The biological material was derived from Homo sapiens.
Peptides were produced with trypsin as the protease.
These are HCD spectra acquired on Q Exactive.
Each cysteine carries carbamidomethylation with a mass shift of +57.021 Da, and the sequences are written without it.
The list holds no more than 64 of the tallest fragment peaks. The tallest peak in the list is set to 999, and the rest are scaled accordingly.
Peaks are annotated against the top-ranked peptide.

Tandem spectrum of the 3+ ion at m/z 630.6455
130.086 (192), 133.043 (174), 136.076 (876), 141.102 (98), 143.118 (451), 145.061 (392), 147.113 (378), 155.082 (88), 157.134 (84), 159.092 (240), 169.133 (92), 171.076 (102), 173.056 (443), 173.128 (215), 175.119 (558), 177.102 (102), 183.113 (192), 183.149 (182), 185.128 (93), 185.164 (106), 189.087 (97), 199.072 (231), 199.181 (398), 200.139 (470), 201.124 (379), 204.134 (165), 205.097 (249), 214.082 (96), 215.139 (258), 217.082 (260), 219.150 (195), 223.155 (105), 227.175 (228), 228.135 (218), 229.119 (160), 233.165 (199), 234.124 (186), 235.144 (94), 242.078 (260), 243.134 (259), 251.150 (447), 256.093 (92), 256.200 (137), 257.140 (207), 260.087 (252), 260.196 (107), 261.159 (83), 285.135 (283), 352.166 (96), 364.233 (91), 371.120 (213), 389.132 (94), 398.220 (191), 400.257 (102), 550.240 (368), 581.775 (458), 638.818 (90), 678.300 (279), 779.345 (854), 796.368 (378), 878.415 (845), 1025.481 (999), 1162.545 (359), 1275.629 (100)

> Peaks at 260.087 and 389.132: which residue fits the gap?
Spacing 129.045 -> glutamate (E), residue mass 129.043.

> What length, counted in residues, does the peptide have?
Its length is 16 residues.

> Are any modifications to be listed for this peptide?
No modification to report.

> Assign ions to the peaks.
mz,ion
175.119,y1
550.240,y4
678.300,y5
779.345,y6
878.415,y7
1025.481,y8
1162.545,y9
581.775,y9^2
1275.629,y10
173.056,b2
260.087,b3
389.132,b4
242.078,b3-H2O
371.120,b4-H2O
145.061,a2
364.233,internal ILH
398.220,internal LHF
133.043,C(cam) immonium

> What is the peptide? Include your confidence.
DGSELILHFVTQCNTR
Estimated confidence: secure

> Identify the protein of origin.
Ubiquinone biosynthesis protein COQ9, mitochondrial (COQ9, O75208), residues 141 to 156.

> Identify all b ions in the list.
b2, b3 and b4.